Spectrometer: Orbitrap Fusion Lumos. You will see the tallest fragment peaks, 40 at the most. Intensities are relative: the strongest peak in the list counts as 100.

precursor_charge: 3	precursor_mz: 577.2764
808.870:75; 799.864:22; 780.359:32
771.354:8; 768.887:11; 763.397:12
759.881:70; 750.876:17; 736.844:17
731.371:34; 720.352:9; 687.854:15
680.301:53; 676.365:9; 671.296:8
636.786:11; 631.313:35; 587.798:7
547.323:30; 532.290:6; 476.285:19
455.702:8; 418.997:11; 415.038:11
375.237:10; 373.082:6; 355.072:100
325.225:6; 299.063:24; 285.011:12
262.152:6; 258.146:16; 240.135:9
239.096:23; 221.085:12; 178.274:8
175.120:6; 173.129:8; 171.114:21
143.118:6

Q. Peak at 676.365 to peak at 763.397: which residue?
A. With a residue mass of 87.032, serine (S) matches the gap of 87.032.

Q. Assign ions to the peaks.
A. {"y1": 175.120, "y2": 262.152, "y3": 375.237, "y4": 476.285, "y5": 547.323, "y6": 676.365, "y7": 763.397, "y11^2": 636.786, "y12^2": 680.301, "y13^2": 736.844, "y14^2": 780.359, "y15^2": 808.870, "b2": 171.114, "b3": 258.146, "y11-98^2": 587.798, "y12-98^2": 631.313, "y12-18^2": 671.296, "y13-98^2": 687.854, "y14-98^2": 731.371, "y14-18^2": 771.354, "y15-98^2": 759.881, "y15-18^2": 799.864, "b3-18": 240.135, "a2": 143.118}

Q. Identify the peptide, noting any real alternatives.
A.
1) LGSLSARS[+79.9663]DSEATISR 85%
2) LGSLSARSDS[+79.9663]EATISR 15%
These differ only in where the modification sits.

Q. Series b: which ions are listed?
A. b2 and b3.

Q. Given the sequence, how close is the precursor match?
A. Theoretical m/z 577.2754; mass error +1.7 ppm.

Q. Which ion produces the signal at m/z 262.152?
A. That's y2 at m/z 262.152, in other words the last 2 residues (SR), charge 1+.